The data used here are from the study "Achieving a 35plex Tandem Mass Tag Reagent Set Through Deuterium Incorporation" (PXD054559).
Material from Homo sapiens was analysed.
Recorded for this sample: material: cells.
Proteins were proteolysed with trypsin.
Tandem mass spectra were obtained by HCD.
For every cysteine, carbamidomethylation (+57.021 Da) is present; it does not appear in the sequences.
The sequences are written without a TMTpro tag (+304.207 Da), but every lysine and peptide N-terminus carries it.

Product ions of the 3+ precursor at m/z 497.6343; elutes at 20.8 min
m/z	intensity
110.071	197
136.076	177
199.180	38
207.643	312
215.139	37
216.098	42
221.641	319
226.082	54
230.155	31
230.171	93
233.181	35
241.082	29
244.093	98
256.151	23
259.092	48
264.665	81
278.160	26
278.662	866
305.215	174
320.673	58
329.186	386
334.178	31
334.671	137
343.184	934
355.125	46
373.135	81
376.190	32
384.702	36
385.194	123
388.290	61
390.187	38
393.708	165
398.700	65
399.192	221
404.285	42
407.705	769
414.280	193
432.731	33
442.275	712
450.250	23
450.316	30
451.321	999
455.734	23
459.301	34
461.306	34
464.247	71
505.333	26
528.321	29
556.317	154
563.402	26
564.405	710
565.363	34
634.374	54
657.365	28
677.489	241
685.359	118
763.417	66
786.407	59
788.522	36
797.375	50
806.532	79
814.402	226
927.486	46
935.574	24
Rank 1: HNEELLK [secure]
Mods: only the fixed ones
Molecular formula: C54[13C]14H113N13[15N]4O19
Calculated monoisotopic mass: 1489.8750 Da
Precursor mass error: +4.1 ppm
Share of listed intensity explained: 79%
Bond coverage: 6 of 6
Taxon: Homo sapiens
Measured neutral mass: 1489.881 Da
Ions assigned: 451.321 -> y1+, 343.184 -> b3++, 278.662 -> b2++, 407.705 -> b4++, 442.275 -> b1+, 564.405 -> y2+, 221.641 -> b1++, 677.489 -> y3+, 814.402 -> b4+, 399.192 -> b4-NH3++, 110.071 -> immonium H, 414.280 -> a1+, 305.215 -> whole tag, 556.317 -> b2+, 334.671 -> b3-NH3++, 685.359 -> b3+, 244.093 -> int. NE, 373.135 -> int. NEE, 806.532 -> y4+, 464.247 -> b5++, 398.700 -> b4-H2O++, 786.407 -> a4+, 226.082 -> int. NE-H2O, 797.375 -> b4-NH3+, 259.092 -> int. EE, 927.486 -> b5+, 355.125 -> int. NEE-H2O, 216.098 -> int. NE-CO, 788.522 -> y4-H2O+, 334.178 -> b3-H2O++, 241.082 -> int. EE-H2O, 528.321 -> a2+, 657.365 -> a3+, 935.574 -> y5+, 455.734 -> b5-NH3++